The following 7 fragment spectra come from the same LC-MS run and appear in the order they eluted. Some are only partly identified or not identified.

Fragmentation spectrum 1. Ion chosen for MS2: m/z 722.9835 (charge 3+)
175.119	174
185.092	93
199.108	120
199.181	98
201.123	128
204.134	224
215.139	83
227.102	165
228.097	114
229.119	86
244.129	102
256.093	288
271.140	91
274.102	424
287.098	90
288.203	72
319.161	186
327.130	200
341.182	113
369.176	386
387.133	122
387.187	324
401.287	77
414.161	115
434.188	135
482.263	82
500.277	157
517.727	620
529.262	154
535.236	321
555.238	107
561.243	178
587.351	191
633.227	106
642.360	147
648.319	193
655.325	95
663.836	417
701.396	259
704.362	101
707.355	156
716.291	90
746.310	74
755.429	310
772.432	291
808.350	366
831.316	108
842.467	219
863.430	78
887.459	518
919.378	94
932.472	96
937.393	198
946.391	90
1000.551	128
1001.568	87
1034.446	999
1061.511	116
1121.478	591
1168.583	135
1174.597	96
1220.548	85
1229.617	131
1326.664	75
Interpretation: DGTLIGNDC[Carbamidomethyl]VSPEC[Carbamidomethyl]LTDDGK at M+1, 0.99
Molecular formula: C86H140N24O37S2 | Species: Giardia intestinalis | Order not fixed by the main ion series: D1-T3, I5-C9, G19-K20
Assigned peaks:
175.119	174	?
185.092	93	internal SP
199.108	120	internal PE-CO
199.181	98	?
201.123	128	?
204.134	224	y2
215.139	83	internal TL
227.102	165	internal PE
228.097	114	?
229.119	86	?
244.129	102	?
256.093	288	b3-H2O
271.140	91	?
274.102	424	b3
287.098	90	internal GND
288.203	72	?
319.161	186	y3
327.130	200	?
341.182	113	?
369.176	386	b4-H2O
387.133	122	internal PEC[Carbamidomethyl]
387.187	324	b4
401.287	77	?
414.161	115	?
434.188	135	y4
482.263	82	b5-H2O
500.277	157	?
517.727	620	y9^2+
529.262	154	?
535.236	321	y5
555.238	107	?
561.243	178	y10^2+
587.351	191	?
633.227	106	?
642.360	147	?
648.319	193	y6
655.325	95	?
663.836	417	?
701.396	259	?
704.362	101	?
707.355	156	?
716.291	90	internal PEC[Carbamidomethyl]LTD
746.310	74	?
755.429	310	?
772.432	291	?
808.350	366	y7
831.316	108	?
842.467	219	?
863.430	78	?
887.459	518	?
919.378	94	y8-H2O
932.472	96	?
937.393	198	y8
946.391	90	b9
1000.551	128	?
1001.568	87	?
1034.446	999	y9
1061.511	116	?
1121.478	591	y10
1168.583	135	?
1174.597	96	?
1220.548	85	y11
1229.617	131	?
1326.664	75	?

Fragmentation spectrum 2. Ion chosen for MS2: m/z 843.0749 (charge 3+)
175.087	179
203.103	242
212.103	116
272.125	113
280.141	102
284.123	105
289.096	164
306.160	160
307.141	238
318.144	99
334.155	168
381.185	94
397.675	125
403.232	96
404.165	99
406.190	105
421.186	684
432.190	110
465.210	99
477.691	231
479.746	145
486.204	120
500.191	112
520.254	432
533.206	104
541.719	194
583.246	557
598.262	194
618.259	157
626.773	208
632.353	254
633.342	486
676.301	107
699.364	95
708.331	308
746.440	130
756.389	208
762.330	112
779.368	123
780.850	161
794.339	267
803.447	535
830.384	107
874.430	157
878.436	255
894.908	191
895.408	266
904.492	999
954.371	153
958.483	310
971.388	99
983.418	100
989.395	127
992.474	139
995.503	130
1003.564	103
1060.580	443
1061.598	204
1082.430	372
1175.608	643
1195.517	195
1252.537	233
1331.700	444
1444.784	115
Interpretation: AAHTSDPNC[Carbamidomethyl]QLGVDGVTGLLVNC[Carbamidomethyl]K at M+1, 0.99
Molecular formula: C104H172N32O37S2 | Species: Giardia intestinalis | Order not fixed by the main ion series: A1-H3, S5-D6, P7-N8, G18-L19, C23-K24
Assigned peaks:
175.087	179	?
203.103	242	?
212.103	116	internal PN
272.125	113	internal GVD
280.141	102	b3
284.123	105	?
289.096	164	internal C[Carbamidomethyl]Q
306.160	160	?
307.141	238	y2
318.144	99	?
334.155	168	?
381.185	94	b4
397.675	125	b8^2+
403.232	96	?
404.165	99	?
406.190	105	?
421.186	684	y3
432.190	110	?
465.210	99	?
477.691	231	b9^2+
479.746	145	?
486.204	120	?
500.191	112	internal PNC[Carbamidomethyl]Q
520.254	432	y4
533.206	104	b10-NH3^2+
541.719	194	b10^2+
583.246	557	b6
598.262	194	b11^2+
618.259	157	b12-NH3^2+
626.773	208	b12^2+
632.353	254	?
633.342	486	y5
676.301	107	b13^2+
699.364	95	?
708.331	308	?
746.440	130	?
756.389	208	?
762.330	112	b15^2+
779.368	123	?
780.850	161	?
794.339	267	b8
803.447	535	y7
830.384	107	?
874.430	157	?
878.436	255	?
894.908	191	?
895.408	266	?
904.492	999	y8
954.371	153	b9
958.483	310	?
971.388	99	?
983.418	100	?
989.395	127	?
992.474	139	?
995.503	130	?
1003.564	103	y9
1060.580	443	y10
1061.598	204	?
1082.430	372	b10
1175.608	643	y11
1195.517	195	b11
1252.537	233	b12
1331.700	444	y13
1444.784	115	y14

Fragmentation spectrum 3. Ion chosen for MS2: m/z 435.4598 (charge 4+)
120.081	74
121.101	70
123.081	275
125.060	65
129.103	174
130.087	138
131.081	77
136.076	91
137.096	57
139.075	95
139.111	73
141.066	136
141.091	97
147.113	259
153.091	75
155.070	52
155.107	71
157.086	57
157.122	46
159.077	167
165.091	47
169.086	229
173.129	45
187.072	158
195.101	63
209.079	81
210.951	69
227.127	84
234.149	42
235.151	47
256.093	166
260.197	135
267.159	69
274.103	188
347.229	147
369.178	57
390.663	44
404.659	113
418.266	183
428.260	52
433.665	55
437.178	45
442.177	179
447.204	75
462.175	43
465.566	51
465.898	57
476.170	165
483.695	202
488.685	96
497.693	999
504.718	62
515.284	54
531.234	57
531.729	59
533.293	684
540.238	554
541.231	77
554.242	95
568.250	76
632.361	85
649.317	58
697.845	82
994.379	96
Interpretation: ADSAPSEVAQIVDASLK + a calcium ion in place of two protons (+37.947 Da) (site open), 0.90
Species: Giardia intestinalis
Assigned peaks:
120.081	74	?
121.101	70	?
123.081	275	?
125.060	65	?
129.103	174	y1-H2O
130.087	138	y1-NH3
131.081	77	?
136.076	91	?
137.096	57	?
139.075	95	?
139.111	73	?
141.066	136	?
141.091	97	?
147.113	259	y1
153.091	75	?
155.070	52	?
155.107	71	?
157.086	57	?
157.122	46	?
159.077	167	a2
165.091	47	?
169.086	229	?
173.129	45	?
187.072	158	b2
195.101	63	?
209.079	81	?
210.951	69	?
227.127	84	?
234.149	42	?
235.151	47	?
256.093	166	b3-H2O
260.197	135	y2
267.159	69	?
274.103	188	b3
347.229	147	y3
369.178	57	?
390.663	44	?
404.659	113	?
418.266	183	y4
428.260	52	?
433.665	55	?
437.178	45	?
442.177	179	?
447.204	75	?
462.175	43	?
465.566	51	?
465.898	57	?
476.170	165	?
483.695	202	?
488.685	96	?
497.693	999	?
504.718	62	?
515.284	54	y5-H2O
531.234	57	?
531.729	59	?
533.293	684	y5
540.238	554	?
541.231	77	?
554.242	95	?
568.250	76	?
632.361	85	y6
649.317	58	y12^2+
697.845	82	y13^2+
994.379	96	b10

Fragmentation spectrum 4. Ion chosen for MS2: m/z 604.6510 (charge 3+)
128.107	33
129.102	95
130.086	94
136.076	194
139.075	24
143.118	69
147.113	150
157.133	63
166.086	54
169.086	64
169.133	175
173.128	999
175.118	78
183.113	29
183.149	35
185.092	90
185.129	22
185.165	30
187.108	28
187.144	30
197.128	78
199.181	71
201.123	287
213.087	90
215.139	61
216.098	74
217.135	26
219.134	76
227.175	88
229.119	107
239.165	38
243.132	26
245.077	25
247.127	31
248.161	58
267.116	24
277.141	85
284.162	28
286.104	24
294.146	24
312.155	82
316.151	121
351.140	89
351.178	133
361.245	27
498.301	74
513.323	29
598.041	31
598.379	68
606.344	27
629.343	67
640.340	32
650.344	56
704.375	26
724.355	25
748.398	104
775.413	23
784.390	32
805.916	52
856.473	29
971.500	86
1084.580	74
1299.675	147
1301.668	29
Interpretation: SIDPVSQLDNIMHLTK at M+1, 0.99
Molecular formula: C78H131N21O26S | Species: Giardia intestinalis | Order not fixed by the main ion series: S1-I2, P4-V5, S6-Q7, N10-I11
Assigned peaks:
128.107	33	?
129.102	95	y1-H2O
130.086	94	y1-NH3
136.076	194	?
139.075	24	?
143.118	69	?
147.113	150	y1
157.133	63	?
166.086	54	?
169.086	64	?
169.133	175	internal PV-CO
173.128	999	a2
175.118	78	?
183.113	29	b2-H2O
183.149	35	?
185.092	90	internal DP-CO
185.129	22	?
185.165	30	?
187.108	28	internal VS
187.144	30	internal LT-CO
197.128	78	internal PV
199.181	71	?
201.123	287	b2
213.087	90	internal DP
215.139	61	internal LT
216.098	74	internal SQ
217.135	26	?
219.134	76	?
227.175	88	?
229.119	107	internal ID
239.165	38	?
243.132	26	?
245.077	25	?
247.127	31	?
248.161	58	y2
267.116	24	?
277.141	85	?
284.162	28	internal PVS
286.104	24	?
294.146	24	?
312.155	82	internal DPV
316.151	121	b3
351.140	89	?
351.178	133	?
361.245	27	y3
498.301	74	y4
513.323	29	?
598.041	31	?
598.379	68	?
606.344	27	?
629.343	67	y5
640.340	32	?
650.344	56	y11^2+
704.375	26	?
724.355	25	?
748.398	104	y13^2+
775.413	23	?
784.390	32	?
805.916	52	y14^2+
856.473	29	y7
971.500	86	y8
1084.580	74	y9
1299.675	147	y11
1301.668	29	?

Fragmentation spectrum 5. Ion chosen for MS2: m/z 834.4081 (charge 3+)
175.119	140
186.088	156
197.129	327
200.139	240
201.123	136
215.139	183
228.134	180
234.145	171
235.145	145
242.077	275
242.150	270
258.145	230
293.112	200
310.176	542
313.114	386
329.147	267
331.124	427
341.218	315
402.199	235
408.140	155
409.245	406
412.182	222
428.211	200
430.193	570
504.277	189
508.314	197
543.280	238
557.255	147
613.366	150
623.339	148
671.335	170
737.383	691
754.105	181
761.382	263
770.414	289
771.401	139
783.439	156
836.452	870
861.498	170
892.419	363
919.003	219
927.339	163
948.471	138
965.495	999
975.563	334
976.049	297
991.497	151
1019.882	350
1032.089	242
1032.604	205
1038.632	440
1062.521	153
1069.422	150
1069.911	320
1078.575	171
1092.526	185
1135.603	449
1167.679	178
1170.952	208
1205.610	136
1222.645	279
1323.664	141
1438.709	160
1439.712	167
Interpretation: GDSAVIQVYEDTSGLEVNDVVYK at M+1, 0.99
Molecular formula: C109H170N26O41 | Species: Giardia intestinalis | Order not fixed by the main ion series: G1-A4, Y9-E10, Y22-K23
Assigned peaks:
175.119	140	?
186.088	156	?
197.129	327	?
200.139	240	internal QV-CO
201.123	136	?
215.139	183	?
228.134	180	internal QV
234.145	171	?
235.145	145	?
242.077	275	b3-H2O
242.150	270	internal IQ
258.145	230	internal SAV
293.112	200	internal YE
310.176	542	y2
313.114	386	b4-H2O
329.147	267	internal VND
331.124	427	b4
341.218	315	internal VIQ
402.199	235	a5
408.140	155	internal YED
409.245	406	y3
412.182	222	b5-H2O
428.211	200	?
430.193	570	b5
504.277	189	?
508.314	197	y4
543.280	238	b6
557.255	147	?
613.366	150	?
623.339	148	y5
671.335	170	b7
737.383	691	y6
754.105	181	?
761.382	263	?
770.414	289	b8
771.401	139	?
783.439	156	?
836.452	870	y7
861.498	170	?
892.419	363	?
919.003	219	?
927.339	163	?
948.471	138	y8-NH3
965.495	999	y8
975.563	334	?
976.049	297	?
991.497	151	?
1019.882	350	?
1032.089	242	?
1032.604	205	?
1038.632	440	?
1062.521	153	b10
1069.422	150	?
1069.911	320	?
1078.575	171	y9
1092.526	185	?
1135.603	449	y10
1167.679	178	?
1170.952	208	?
1205.610	136	y11-NH3
1222.645	279	y11
1323.664	141	y12
1438.709	160	y13
1439.712	167	y13 isotope

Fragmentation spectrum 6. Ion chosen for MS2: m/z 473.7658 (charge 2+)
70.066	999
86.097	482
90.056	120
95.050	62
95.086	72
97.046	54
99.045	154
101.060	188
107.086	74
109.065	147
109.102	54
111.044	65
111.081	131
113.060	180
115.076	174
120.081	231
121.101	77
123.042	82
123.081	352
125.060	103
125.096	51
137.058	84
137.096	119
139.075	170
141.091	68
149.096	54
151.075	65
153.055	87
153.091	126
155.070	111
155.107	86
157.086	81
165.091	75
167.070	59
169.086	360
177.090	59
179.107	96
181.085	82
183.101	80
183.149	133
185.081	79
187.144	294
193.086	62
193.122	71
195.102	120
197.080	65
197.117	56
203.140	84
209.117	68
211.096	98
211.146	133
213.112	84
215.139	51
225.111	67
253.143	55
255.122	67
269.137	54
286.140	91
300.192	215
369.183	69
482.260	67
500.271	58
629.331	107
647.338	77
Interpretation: TLDGLFPLA, 0.65; alternatively anything else, 0.35
Assigned peaks:
70.066	999	imm(P)
86.097	482	imm(L/I)
90.056	120	y1
95.050	62	?
95.086	72	?
97.046	54	?
99.045	154	?
101.060	188	?
107.086	74	?
109.065	147	?
109.102	54	?
111.044	65	?
111.081	131	?
113.060	180	?
115.076	174	?
120.081	231	imm(F)
121.101	77	?
123.042	82	?
123.081	352	?
125.060	103	?
125.096	51	?
137.058	84	?
137.096	119	?
139.075	170	?
141.091	68	?
149.096	54	?
151.075	65	?
153.055	87	?
153.091	126	?
155.070	111	?
155.107	86	?
157.086	81	?
165.091	75	?
167.070	59	?
169.086	360	?
177.090	59	?
179.107	96	?
181.085	82	?
183.101	80	?
183.149	133	?
185.081	79	?
187.144	294	a2
193.086	62	?
193.122	71	?
195.102	120	?
197.080	65	?
197.117	56	?
203.140	84	y2
209.117	68	?
211.096	98	?
211.146	133	?
213.112	84	?
215.139	51	b2
225.111	67	?
253.143	55	?
255.122	67	?
269.137	54	?
286.140	91	internal LDG
300.192	215	y3
369.183	69	?
482.260	67	b5-H2O
500.271	58	b5
629.331	107	b6-H2O
647.338	77	b6

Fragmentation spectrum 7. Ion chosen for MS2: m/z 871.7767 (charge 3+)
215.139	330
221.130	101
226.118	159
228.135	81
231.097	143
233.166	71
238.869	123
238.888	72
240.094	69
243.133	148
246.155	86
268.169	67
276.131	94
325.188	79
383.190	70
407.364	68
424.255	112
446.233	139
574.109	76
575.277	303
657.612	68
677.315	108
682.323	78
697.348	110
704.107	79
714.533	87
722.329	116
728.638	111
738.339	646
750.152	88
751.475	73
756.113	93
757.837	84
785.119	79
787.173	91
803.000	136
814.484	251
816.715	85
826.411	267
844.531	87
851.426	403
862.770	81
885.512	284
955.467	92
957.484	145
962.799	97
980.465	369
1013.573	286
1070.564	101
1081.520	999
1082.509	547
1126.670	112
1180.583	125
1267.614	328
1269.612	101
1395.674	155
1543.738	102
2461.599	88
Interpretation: ELASVNTLELFQSVTELYEEAAR at M+1, 0.99
Molecular formula: C115H182N28O41 | Species: Giardia intestinalis | Order not fixed by the main ion series: E1-L2, A3-E9, E20-A21, A22-R23
Assigned peaks:
215.139	330	a2
221.130	101	?
226.118	159	?
228.135	81	?
231.097	143	internal TE
233.166	71	?
238.869	123	?
238.888	72	?
240.094	69	?
243.133	148	b2
246.155	86	y2
268.169	67	?
276.131	94	internal FQ
325.188	79	?
383.190	70	b4-H2O
407.364	68	?
424.255	112	?
446.233	139	y4
574.109	76	?
575.277	303	y5
657.612	68	?
677.315	108	?
682.323	78	?
697.348	110	b7-H2O
704.107	79	?
714.533	87	?
722.329	116	?
728.638	111	?
738.339	646	y6
750.152	88	?
751.475	73	?
756.113	93	?
757.837	84	?
785.119	79	?
787.173	91	?
803.000	136	?
814.484	251	?
816.715	85	?
826.411	267	?
844.531	87	?
851.426	403	y7
862.770	81	?
885.512	284	?
955.467	92	?
957.484	145	b9
962.799	97	?
980.465	369	y8
1013.573	286	?
1070.564	101	b10
1081.520	999	y9
1082.509	547	?
1126.670	112	?
1180.583	125	y10
1267.614	328	y11
1269.612	101	?
1395.674	155	y12
1543.738	102	?
2461.599	88	?

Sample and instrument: Species: Giardia lamblia ATCC 50803. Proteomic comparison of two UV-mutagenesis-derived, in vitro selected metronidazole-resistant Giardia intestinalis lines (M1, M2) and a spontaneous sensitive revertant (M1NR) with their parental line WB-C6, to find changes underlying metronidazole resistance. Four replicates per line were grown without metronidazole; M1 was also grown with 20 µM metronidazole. The sample: material: trophozoite cells; medium: TYI-S-33; strain: WB-C6; genotype: parental, metronidazole sensitive. The protease used was trypsin. Tandem mass spectra were obtained on Q Exactive Plus by means of HCD fragmentation.